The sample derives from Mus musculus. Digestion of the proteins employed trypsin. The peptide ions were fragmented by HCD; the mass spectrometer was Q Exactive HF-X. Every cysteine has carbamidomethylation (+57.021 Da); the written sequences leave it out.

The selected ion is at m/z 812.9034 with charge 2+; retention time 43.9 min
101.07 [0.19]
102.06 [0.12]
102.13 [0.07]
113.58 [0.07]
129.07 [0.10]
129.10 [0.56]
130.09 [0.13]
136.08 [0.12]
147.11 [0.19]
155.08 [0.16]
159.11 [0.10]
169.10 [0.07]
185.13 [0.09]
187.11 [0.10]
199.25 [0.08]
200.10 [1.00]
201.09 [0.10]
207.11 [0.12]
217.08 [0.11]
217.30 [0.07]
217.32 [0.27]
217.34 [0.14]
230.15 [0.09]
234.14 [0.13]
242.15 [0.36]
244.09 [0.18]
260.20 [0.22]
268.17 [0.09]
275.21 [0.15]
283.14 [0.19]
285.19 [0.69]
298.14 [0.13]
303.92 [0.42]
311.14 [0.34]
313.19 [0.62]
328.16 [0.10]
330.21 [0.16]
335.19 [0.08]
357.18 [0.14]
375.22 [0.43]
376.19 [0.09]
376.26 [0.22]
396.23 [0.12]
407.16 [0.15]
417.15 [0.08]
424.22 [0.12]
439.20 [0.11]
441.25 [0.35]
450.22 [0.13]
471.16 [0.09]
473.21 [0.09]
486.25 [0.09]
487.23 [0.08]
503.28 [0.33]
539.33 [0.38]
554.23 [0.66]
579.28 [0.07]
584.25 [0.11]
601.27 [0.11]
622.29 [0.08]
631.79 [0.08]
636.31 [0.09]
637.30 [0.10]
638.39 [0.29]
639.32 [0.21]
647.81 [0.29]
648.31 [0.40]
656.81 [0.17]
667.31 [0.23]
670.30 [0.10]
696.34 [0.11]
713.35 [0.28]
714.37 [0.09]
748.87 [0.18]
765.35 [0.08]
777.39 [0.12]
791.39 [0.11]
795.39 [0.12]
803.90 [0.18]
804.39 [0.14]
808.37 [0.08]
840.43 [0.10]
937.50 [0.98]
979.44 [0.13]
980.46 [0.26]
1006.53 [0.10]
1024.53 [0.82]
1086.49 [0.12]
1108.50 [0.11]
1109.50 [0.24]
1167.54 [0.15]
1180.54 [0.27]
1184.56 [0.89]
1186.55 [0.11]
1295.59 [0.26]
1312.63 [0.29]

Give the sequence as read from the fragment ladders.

Given a precursor m/z of 812.9034 and a charge of 2+, the neutral mass equals 1623.792 Da.

y ions, from the C-terminus, starting at water plus a proton (19.018):
y1 147.11: +128.09 = K
y2 275.21: +128.10 = K
y3 376.26: +101.05 = T
y4 539.33: +163.07 = Y
y5 638.39: +99.06 = V
y ion 937.50: +299.11 = an unread stretch
y ion 1024.53: +87.03 = S
y ion 1184.56: +160.03 = C(+57.02)
y ion 1312.63: +128.07 = Q
Difference between MH+ and the last y ion: 312.17 = an unread stretch

b ions read from the N-terminal end; the starting point is a proton (1.007):
b ion 129.07: +128.06 = tentatively Q, or A + G, order unknown
b ion 200.10: +71.03 = A
b ion 313.19: +113.09 = L/I
b ion 441.25: +128.06 = Q
b ion 601.27: +160.02 = C(+57.02)
b ion 1086.49: +485.22 = an unread stretch

That gives <gap 128.06>ALQCS<gap 299.11>VYTKK; these steps do not settle the rest. Any L could be I.

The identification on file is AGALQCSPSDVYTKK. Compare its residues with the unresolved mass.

Gap 128.06 -> AG (128.059)
Gap 299.11 -> PSD (299.112)
The whole peptide comes to 1623.793 Da, against 1623.792 measured.

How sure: very high, 99%
Annotation: b3 (200.10), y8 (937.50), y10 (1184.56), y9 (1024.53), a4 (285.19), b4 (313.19), y1-H2O (129.10), y11-NH3++ (648.31), y4 (539.33), LQ internal (242.15), b5 (441.25), y11-H2O++ (647.81), y11 (1312.63), y5 (638.39), y12++ (713.35), y11-NH3 (1295.59), y3 (376.26), y1 (147.11), a2 (101.07), y13++ (748.87), precursor-H2O++ (803.90), y11++ (656.81), y10-NH3 (1167.54), y2 (275.21), precursor-NH3++ (804.39), y1-NH3 (130.09), imm(Y) (136.08), y14++ (777.39), b11 (1086.49), b5-NH3 (424.22), b6 (601.27), b6-NH3 (584.25), y9-H2O (1006.53), b2 (129.07), b7-H2O (670.30), AL internal (185.13), TK internal (230.15), ALQC internal (473.21)